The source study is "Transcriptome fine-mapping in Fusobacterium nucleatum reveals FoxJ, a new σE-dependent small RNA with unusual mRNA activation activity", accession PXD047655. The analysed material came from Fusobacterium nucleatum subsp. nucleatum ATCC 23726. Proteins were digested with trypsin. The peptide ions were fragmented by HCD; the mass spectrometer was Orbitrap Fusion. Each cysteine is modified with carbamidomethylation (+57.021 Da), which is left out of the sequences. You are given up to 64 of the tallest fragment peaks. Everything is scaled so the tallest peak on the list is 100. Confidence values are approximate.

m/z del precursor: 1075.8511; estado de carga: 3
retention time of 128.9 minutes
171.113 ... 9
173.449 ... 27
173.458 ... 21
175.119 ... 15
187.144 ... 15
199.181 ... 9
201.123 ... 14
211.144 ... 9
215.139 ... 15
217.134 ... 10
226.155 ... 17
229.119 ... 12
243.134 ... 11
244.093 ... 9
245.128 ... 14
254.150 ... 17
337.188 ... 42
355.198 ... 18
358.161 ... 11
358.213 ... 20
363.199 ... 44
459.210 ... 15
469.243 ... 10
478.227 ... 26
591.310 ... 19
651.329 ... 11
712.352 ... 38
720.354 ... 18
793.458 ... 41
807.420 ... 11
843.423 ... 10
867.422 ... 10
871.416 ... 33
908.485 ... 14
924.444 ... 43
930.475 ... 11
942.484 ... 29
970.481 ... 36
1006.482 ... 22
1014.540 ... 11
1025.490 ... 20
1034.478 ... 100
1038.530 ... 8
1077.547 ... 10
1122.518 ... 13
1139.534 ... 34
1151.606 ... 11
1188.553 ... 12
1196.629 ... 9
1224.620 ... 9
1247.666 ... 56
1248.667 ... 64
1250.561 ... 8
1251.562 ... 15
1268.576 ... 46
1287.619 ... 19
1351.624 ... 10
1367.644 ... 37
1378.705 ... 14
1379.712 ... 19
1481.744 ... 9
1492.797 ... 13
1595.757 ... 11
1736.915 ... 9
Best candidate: RM(ox)YLAGYYPGVTIEDIVENTGFEIDTSR [99%]
Mods: oxidation on M2; Molecular formula: C143H217N35O48S; Theoretical neutral mass: 3224.5336 Da; Backbone bonds with an ion: 17 of 27; Species: Fusobacterium nucleatum; Observed mass: 3224.531 Da
Labelled peaks: 175.119 is y1; 363.199 is y3; 478.227 is y4; 591.310 is y5; 720.354 is y6; 867.422 is y7; 924.444 is y8; 1025.490 is y9; 1139.534 is y10; 1268.576 is y11; 1367.644 is y12; 1595.757 is y14; 651.329 is b5; 871.416 is b7; 1034.478 is b8; 1188.553 is b10; 1287.619 is b11; 1122.518 is y10-17; 1250.561 is y11-18; 807.420 is b7-64; 970.481 is b17-18^2; 843.423 is a7; 1006.482 is a8; 187.144 is int. TI-28; 201.123 is int. VT; 215.139 is int. TI; 229.119 is int. DI; 243.134 is int. IE; 244.093 is int. EN; 254.150 is int. PGV; 355.198 is int. PGVT; 358.161 is int. IED; 459.210 is int. TIED
Probable co-eluting peptide: AVDQPFLMPIEDVFTITGR (2+), giving 171.113 is b2; 793.458 is y7; 908.485 is y8; 1247.666 is y11; 1378.705 is y12